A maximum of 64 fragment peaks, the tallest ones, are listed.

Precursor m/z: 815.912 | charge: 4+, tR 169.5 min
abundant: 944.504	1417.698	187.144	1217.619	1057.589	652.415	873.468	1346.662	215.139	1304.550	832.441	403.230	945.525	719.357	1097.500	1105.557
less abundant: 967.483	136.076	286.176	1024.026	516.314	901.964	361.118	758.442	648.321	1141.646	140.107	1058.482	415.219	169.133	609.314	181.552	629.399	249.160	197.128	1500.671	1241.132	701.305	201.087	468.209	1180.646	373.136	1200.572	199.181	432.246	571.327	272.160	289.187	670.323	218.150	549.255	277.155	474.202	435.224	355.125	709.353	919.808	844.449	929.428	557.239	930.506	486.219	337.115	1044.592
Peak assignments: 652.415 [y5+]; 930.506 [y7+ +YD]; 1180.646 [y9+ +HI]; 844.449 [y14++]; 901.964 [y15++ +D]; 967.483 [y16++ +M]; 1024.026 [y17++ +L]; 1105.557 [y18++ +Y]; 1241.132 [y20++ +SK[Propionyl]]; 919.808 [y22+++ +YI]; 373.136 [b4-H2O+]; 486.219 [b5-H2O+]; 136.076 [Y immonium]
Best hit: ESSSIYISK[Propionyl]YLMDEGAHLHIYDPK[Propionyl]VPR
Est. probability: 40%

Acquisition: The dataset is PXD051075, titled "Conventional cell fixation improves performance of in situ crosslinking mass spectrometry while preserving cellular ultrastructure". Organisms in this study: Escherichia coli and Homo sapiens. Recorded for this sample: strain: A549; material: cells; treatment: 4% formaldehyde fixation; dose: 1 mM labeling reagent; time: 30 min labeling; medium: Ham's F-12K with 10% FBS. The peptides come from proteins digested with trypsin. Spectra were recorded on Orbitrap Eclipse using HCD fragmentation.